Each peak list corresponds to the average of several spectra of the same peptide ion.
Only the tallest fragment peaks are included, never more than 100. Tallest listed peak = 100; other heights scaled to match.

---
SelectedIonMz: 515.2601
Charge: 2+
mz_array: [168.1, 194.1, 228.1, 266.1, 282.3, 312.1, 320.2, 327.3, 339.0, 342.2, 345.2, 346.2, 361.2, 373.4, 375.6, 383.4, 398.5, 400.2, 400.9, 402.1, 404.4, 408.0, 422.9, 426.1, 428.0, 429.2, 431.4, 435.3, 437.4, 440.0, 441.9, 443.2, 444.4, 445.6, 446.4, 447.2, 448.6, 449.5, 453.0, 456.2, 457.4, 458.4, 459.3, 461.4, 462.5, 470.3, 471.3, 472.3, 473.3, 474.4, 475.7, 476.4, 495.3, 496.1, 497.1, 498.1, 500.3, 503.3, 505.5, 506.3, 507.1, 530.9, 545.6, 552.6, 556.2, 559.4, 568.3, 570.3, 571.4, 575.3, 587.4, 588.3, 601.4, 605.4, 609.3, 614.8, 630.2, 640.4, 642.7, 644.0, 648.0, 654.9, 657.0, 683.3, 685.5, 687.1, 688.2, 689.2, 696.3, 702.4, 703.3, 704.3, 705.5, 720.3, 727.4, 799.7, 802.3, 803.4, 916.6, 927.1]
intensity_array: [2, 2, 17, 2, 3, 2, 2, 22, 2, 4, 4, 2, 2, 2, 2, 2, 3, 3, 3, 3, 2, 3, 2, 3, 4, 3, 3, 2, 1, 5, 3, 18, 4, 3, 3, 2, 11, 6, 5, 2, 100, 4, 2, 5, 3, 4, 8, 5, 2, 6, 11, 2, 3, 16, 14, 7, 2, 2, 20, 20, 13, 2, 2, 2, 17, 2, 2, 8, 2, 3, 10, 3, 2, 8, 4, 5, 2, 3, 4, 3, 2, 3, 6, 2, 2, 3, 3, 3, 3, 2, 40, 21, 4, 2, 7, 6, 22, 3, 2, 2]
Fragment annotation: 228.1 b2, 327.3 b3, 342.2 y2, 345.2 y3-H3PO4, 426.1 y3-NH3, 443.2 y3, 444.4 y3 M+1, 474.4 b4, 506.3 parent-H2O(2+), 507.1 parent-NH3(2+), 556.2 y4, 570.3 b5-NH3, 571.4 b5-NH3 M+1, 587.4 b5, 588.3 b5 M+1, 605.4 y5-H3PO4, 703.3 y5, 802.3 y6, 803.4 y6 M+1
Candidate: LNVFLTS(+79.97)R, 0.90 or LNVFLT(+79.97)SR, 0.05
Too few site-determining ions to place the modification firmly.
PTMs: phosphorylation on S7
Formula: C43H73N12O15P
Explained intensity: 36%
Stretches of unproven order: L1-N2, S7-R8

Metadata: Organism of origin: Plasmodium falciparum. Peptide fragmentation: CID. Fragments were measured at unit resolution, so match them within 0.5 m/z.